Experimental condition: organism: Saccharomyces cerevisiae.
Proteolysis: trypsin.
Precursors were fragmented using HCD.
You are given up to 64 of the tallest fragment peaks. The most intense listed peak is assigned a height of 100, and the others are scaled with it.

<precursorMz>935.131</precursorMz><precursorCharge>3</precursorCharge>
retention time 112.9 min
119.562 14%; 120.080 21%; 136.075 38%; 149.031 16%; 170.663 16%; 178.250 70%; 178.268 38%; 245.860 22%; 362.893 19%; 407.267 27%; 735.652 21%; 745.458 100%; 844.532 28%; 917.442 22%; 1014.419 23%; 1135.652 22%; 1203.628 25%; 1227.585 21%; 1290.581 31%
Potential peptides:
1) IDDEQADNLYLYFTEEVPQIFLK (confidence 0.60)
2) something unlisted (confidence 0.40)
Observed mass: 2802.371 Da
Labelled peaks: 120.080 [imm(F)], 136.075 [imm(Y)], 407.267 [y3], 745.458 [y6], 844.532 [y7], 1014.419 [b9], 1290.581 [b11]